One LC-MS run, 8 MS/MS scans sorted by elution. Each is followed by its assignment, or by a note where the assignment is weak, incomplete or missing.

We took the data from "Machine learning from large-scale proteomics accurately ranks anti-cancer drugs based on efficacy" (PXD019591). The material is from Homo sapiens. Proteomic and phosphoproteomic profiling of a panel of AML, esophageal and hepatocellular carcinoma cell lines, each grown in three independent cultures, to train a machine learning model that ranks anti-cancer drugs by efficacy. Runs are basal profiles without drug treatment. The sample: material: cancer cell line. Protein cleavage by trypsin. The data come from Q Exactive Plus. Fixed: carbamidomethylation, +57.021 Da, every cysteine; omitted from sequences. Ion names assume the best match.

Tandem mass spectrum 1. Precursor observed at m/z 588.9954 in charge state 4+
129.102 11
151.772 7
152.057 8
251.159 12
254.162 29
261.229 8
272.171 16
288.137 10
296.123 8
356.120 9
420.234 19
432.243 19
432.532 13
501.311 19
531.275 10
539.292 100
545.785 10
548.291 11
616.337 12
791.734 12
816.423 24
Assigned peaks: -
Proposed peptides: no confident match

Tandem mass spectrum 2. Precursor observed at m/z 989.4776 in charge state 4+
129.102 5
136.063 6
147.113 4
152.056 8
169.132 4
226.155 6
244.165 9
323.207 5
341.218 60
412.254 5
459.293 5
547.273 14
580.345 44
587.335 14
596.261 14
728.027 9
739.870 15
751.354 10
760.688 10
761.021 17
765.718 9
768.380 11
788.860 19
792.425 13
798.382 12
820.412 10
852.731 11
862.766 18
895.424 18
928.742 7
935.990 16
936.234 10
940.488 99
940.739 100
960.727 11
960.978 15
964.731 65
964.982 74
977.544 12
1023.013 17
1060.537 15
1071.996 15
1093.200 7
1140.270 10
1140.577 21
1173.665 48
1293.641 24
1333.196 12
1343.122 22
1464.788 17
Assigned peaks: 147.113 y1, 244.165 y2, 341.218 y3, 412.254 y4, 580.345 y6, 792.425 y8, 977.544 y10, 1173.665 y12, 587.335 y12++, 1464.788 y14, 129.102 y1-H2O, 226.155 y2-H2O, 323.207 y3-H2O, 596.261 b10-H3PO4++, 788.860 b14-H3PO4++, 1071.996 b20-H3PO4++, 964.982 precursor-H3PO4++++
Proposed peptides:
#1 LS[Phospho]RGS[Phospho]IDREDGSLQGPIGNQHIYQPVGKPDPAAPPK | moderate, 75%
#2 LS[Phospho]RGSIDREDGS[Phospho]LQGPIGNQHIYQPVGKPDPAAPPK | very low, 5%
#3 LSRGS[Phospho]IDREDGS[Phospho]LQGPIGNQHIYQPVGKPDPAAPPK | very low, 5%
Positional isomers that this scan does not fully resolve.

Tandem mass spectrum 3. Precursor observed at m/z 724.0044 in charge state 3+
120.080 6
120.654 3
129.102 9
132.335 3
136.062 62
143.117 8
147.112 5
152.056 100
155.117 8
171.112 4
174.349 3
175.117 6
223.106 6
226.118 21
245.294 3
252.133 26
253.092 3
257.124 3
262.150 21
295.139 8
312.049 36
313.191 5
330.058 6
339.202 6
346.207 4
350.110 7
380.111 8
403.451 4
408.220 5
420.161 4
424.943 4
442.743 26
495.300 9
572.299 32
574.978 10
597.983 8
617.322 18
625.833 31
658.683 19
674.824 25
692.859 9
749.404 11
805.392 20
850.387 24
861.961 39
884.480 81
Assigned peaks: 147.112 y1, 346.207 y4, 572.299 y6, 884.480 y9, 442.743 y9++, 692.859 y13++, 749.404 y14++, 861.961 y16++, 574.978 y16+++, 129.102 y1-H2O, 350.110 b3-H3PO4, 253.092 a2, 339.202 internal-PQL
Proposed peptides:
#1 S[Phospho]LS[Phospho]PQLLQQMPSKPEGAAK | high, 90%
Theoretical neutral mass: 2168.9942 Da; Cleavages seen: 7 of 18

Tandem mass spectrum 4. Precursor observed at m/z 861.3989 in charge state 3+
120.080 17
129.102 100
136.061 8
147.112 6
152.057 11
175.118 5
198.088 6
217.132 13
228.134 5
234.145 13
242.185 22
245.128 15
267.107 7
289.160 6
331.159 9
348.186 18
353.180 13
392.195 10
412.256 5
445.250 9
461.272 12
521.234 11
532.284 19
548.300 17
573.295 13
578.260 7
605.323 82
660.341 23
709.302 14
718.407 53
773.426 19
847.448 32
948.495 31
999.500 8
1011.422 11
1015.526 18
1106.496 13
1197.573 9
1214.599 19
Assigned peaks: 147.112 y1, 234.145 y2, 348.186 y3, 461.272 y4, 548.300 y5, 605.323 y6, 718.407 y7, 847.448 y8, 948.495 y9, 242.185 b2, 129.102 y1-H2O, 331.159 y3-NH3, 573.295 y11-H2O++, 217.132 internal-PF-CO, 228.134 internal-LN, 245.128 internal-PF, 392.195 internal-PFF, 521.234 internal-PFFE, 578.260 internal-PFFEG, 709.302 internal-PFFEGM, 120.080 imm. F
Proposed peptides:
#1 LKPFFEGMSQSS[Phospho]SQTEIGSLNSK | very low, 25%
#2 LKPFFEGMSQSSS[Phospho]QTEIGSLNSK | very low, 25%
#3 LKPFFEGMSQS[Phospho]SSQTEIGSLNSK | very low, 25%
#4 LKPFFEGMS[Phospho]QSSSQTEIGSLNSK | very low, 20%
Positional isomers that this scan does not fully resolve.

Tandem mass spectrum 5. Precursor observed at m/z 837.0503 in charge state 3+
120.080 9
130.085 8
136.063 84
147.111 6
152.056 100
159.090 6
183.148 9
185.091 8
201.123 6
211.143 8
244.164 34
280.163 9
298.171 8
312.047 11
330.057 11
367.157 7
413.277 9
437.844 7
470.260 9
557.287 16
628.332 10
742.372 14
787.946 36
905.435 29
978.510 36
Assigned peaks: 147.111 y1, 244.164 y2, 470.260 y4, 557.287 y5, 628.332 y6, 742.372 y7, 905.435 y8, 201.123 b2, 130.085 y1-NH3
Proposed peptides:
#1 LSEPS[Phospho]LPIEDSQDLYNASPEPK | low, 45%
#2 LSEPSLPIEDS[Phospho]QDLYNASPEPK | low, 40%
#3 LS[Phospho]EPSLPIEDSQDLYNASPEPK | very low, 5%
Positional isomers that this scan does not fully resolve.

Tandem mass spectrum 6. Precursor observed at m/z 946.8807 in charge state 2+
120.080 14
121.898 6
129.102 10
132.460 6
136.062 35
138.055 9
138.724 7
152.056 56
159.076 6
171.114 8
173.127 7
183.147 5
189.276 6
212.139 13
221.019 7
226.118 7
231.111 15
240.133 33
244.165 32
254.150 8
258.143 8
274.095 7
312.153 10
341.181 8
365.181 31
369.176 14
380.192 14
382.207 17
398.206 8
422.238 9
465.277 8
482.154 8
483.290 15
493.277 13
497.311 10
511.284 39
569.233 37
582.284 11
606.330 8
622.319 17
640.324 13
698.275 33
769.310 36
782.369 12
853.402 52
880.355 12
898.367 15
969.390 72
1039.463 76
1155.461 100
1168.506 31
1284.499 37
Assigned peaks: 244.165 y2, 569.233 y5, 698.275 y6, 769.310 y7, 969.390 y9, 1155.461 y11, 1284.499 y12, 159.076 b2, 129.102 y1-H2O, 254.150 b3-H2O, 398.206 b5-H3PO4, 511.284 b6-H3PO4, 640.324 b7-H3PO4, 171.114 internal-LG, 240.133 internal-SLG-H2O, 258.143 internal-SLG
Proposed peptides:
#1 ASLGS[Phospho]LEGEAEAEASS[Phospho]PK | high, 85%
#2 ASLGS[Phospho]LEGEAEAEAS[Phospho]SPK | very low, 10%
#3 AS[Phospho]LGSLEGEAEAEASS[Phospho]PK | very low, 5%
Positional isomers that this scan does not fully resolve.
Theoretical neutral mass: 1891.7490 Da; Cleavages seen: 8 of 17

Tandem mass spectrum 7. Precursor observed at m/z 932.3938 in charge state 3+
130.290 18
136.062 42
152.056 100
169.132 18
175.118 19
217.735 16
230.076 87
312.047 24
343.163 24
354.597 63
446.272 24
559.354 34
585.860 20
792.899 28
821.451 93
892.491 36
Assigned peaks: 175.118 y1, 446.272 y4, 559.354 y5, 821.451 y7, 892.491 y8, 230.076 b2, 343.163 b3
Proposed peptides:
#1 DNIVS[Phospho]YNDEGGGEEDTQAFDIGTLR | very low, 35%
#2 DNIVSY[Phospho]NDEGGGEEDTQAFDIGTLR | very low, 35%
#3 DNIVSYNDEGGGEEDT[Phospho]QAFDIGTLR | very low, 20%
Positional isomers that this scan does not fully resolve.

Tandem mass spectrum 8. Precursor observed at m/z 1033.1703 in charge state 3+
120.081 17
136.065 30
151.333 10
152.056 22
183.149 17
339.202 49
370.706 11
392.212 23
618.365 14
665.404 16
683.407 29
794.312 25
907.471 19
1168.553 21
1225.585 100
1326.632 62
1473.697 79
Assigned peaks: 392.212 y4, 907.471 y9, 1168.553 y12, 1225.585 y13, 1326.632 y14, 1473.697 y15, 683.407 b7-H3PO4, 339.202 internal-QPL, 120.081 imm. F
Proposed peptides:
#1 S[Phospho]KSATLLYDQPLQVFTGSSSSSDLISGTK | low, 40%
#2 SKS[Phospho]ATLLYDQPLQVFTGSSSSSDLISGTK | very low, 25%
#3 SKSAT[Phospho]LLYDQPLQVFTGSSSSSDLISGTK | very low, 20%
Positional isomers that this scan does not fully resolve.